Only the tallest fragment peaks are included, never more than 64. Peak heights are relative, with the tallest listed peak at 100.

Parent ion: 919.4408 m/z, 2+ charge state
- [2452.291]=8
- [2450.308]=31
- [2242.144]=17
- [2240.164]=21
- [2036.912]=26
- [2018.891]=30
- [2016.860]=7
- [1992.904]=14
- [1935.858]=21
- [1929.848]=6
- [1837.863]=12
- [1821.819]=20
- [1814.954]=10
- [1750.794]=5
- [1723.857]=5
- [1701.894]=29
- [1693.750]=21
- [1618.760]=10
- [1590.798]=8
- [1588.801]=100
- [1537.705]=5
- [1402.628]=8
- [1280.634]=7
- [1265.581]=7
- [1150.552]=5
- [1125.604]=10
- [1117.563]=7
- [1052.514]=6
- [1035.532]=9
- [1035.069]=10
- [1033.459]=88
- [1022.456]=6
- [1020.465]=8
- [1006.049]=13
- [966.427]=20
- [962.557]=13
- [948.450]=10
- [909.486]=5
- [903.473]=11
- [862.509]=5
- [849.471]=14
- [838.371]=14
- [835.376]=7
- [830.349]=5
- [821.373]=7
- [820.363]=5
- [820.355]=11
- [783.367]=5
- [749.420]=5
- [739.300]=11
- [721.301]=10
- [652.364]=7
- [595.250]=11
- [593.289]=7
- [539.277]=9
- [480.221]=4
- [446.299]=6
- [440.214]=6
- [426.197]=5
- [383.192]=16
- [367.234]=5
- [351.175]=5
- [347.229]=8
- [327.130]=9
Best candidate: FGGEDSLAIIGDNC[Carbamidomethyl]TIR
Match confidence: 60%
Fragment matches: y7 835.376, y8 948.450

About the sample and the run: Sample source (organism): Flavobacterium johnsoniae. The sample: strain: CJ1827 (streptomycin-resistant derivative of ATCC 17061); material: cell lysate; medium: Casitone Yeast Extract (CYE); extract: anti-GFP co-immunoprecipitation after DSSO cross-linking. Digestion enzyme: trypsin. These spectra were measured on Q Exactive Plus. The peak lists were processed by MaxQuant, which moves fragments of known charge to their 1+ m/z.